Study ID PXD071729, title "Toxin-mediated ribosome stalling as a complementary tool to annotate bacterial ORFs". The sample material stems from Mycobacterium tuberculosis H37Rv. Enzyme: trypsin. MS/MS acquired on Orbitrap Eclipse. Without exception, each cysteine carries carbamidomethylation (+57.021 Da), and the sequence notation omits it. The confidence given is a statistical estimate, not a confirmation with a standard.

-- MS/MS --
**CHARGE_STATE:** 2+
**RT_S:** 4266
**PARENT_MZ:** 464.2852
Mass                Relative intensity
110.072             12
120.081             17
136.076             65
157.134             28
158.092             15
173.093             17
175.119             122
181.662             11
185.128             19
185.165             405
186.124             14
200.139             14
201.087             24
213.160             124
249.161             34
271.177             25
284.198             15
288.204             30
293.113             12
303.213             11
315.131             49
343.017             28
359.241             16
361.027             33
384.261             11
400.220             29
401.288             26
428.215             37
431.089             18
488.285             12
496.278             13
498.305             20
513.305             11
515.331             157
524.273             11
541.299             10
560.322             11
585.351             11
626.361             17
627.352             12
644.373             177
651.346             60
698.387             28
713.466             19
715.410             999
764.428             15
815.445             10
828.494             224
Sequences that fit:
* VLAENLLR | 99%
Mass error: +1.0 ppm; Matched intensity: 84%; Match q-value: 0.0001; Protein match: Aconitate hydratase A (acn, O53166); Residues: 42-49; Protein's organism: Mycobacterium tuberculosis; Precursor neutral mass: 926.556 Da; Order taken from the database: none
Fragment annotation: 157.134 (int(LA-CO)), 158.092 (y1-NH3+), 173.093 (int(AE-CO)), 175.119 (y1+), 185.128 (int(LA)), 185.165 (a2+), 201.087 (int(AE)), 213.160 (b2+), 271.177 (y2-NH3+), 284.198 (b3+), 288.204 (y2+), 315.131 (int(AEN)), 384.261 (y3-NH3+), 401.288 (y3+), 428.215 (int(LAEN)), 498.305 (y4-NH3+), 515.331 (y4+), 626.361 (y5-H2O+), 627.352 (y5-NH3+), 644.373 (y5+), 698.387 (y6-NH3+), 715.410 (y6+), 828.494 (y7+)